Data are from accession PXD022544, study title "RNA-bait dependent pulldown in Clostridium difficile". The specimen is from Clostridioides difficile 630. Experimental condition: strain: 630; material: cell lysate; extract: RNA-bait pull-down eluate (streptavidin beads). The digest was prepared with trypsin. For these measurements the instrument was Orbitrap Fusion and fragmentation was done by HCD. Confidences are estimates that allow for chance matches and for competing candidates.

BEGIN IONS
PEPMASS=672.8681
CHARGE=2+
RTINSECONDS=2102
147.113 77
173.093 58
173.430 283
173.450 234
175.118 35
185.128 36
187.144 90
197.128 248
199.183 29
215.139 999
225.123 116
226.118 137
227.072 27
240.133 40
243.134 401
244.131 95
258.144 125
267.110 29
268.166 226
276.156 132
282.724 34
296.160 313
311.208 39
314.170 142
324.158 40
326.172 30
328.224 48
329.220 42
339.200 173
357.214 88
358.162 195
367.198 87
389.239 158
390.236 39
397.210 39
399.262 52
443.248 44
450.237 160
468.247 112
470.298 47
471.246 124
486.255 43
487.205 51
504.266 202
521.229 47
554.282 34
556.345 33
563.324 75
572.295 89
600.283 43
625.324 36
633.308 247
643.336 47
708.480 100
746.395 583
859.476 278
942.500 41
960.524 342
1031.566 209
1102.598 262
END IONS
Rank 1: ELAATIIEDIEK
P(correct): 99%
Other candidates: none close
Modifications: none; Backbone bonds with an ion: 10 of 11; Neutral mass: 1343.722 Da
Assignments: {"y1": 147.11, "int(AT)": 173.09, "int(LA)": 185.13, "a2": 215.14, "b2-H2O": 225.12, "int(AAT-H2O)": 226.12, "b2": 243.13, "int(AAT)": 244.13, "y2-H2O": 258.14, "y2": 276.16, "b3-H2O": 296.16, "b3": 314.17, "int(TII)": 328.22, "int(LAAT)": 357.21, "int(IED)": 358.16, "b4-H2O": 367.20, "y3": 389.24, "int(ATII)": 399.26, "b5-H2O": 468.25, "int(IIED)": 471.25, "b5": 486.26, "int(EDIE)": 487.21, "y4": 504.27, "y5": 633.31, "y6": 746.40, "y7": 859.48, "y8": 960.52, "y9": 1031.57, "y10": 1102.60}